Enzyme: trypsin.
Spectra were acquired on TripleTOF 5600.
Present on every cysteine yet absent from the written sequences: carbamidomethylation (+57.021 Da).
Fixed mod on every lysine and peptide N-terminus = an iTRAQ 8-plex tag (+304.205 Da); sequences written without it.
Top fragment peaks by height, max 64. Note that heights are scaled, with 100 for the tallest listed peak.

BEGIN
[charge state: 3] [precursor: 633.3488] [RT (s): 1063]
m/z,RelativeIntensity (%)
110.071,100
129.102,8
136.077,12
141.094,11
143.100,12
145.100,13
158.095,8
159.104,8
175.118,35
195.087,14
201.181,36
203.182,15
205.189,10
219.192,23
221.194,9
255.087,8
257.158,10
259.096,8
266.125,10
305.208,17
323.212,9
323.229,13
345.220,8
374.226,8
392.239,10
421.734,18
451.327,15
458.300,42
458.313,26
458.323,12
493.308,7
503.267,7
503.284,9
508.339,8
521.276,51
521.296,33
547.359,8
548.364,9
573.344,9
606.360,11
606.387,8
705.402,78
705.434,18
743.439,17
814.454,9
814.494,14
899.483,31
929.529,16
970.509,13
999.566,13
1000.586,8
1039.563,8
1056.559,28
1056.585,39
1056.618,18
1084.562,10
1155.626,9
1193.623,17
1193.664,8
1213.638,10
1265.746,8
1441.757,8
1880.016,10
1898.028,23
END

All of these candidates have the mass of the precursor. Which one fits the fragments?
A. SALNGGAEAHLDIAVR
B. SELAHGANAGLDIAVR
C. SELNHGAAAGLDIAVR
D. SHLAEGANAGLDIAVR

Best fit: B

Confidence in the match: 99%
Matched peaks:
imm(H)	110.071
y1-NH3	158.095
y1	175.118
int(HG)	195.087
y2-NH3	257.158
int(AHG)	266.125
cleaved tag	305.208
y3	345.220
b1	392.239
b5²⁺	421.734
y4	458.313
b2-H2O	503.284
b2	521.296
y5	573.344
a3	606.387
b4	705.402
y7	743.439
y8	814.494
b6	899.483
b7	970.509
y10	999.566
y11-NH3	1039.563
y11	1056.585
b8	1084.562
b9	1155.626
y12	1193.623
parent	1898.028